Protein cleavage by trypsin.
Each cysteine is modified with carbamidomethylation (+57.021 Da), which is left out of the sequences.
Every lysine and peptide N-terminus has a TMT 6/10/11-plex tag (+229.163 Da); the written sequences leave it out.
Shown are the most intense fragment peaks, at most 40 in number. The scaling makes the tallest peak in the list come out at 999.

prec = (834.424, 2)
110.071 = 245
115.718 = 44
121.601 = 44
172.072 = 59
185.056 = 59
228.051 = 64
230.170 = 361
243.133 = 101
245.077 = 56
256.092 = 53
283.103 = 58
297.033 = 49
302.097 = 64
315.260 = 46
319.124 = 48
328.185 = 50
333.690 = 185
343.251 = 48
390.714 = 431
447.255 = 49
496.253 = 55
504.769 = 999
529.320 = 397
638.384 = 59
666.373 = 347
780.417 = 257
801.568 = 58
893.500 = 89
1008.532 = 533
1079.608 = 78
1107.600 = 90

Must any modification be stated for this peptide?
Nope.

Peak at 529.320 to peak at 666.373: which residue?
Gap 137.053: histidine (H), residue mass 137.059.

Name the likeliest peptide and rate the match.
LGEHNIDVLEGNE [0.99]

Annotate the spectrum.
immonium H 110.071, int(GN) 172.072, cleaved tag 230.170, int(LE) 243.133, y2-NH3 245.077, y3-NH3 302.097, a1 315.260, y3 319.124, int(IDV) 328.185, b1 343.251, b6++ 447.255, b7-NH3++ 496.253, b7++ 504.769, b3 529.320, a4 638.384, b4 666.373, b5 780.417, b6 893.500, b7 1008.532, a8 1079.608, b8 1107.600

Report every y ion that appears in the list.
y3.

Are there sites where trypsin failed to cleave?
No site was missed.

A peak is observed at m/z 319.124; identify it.
mz=319.124; ion=y3; description=the last 3 residues (GNE), charge 1+

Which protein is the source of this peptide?
Trypsin (P00761, Sus scrofa), residues 58 to 70.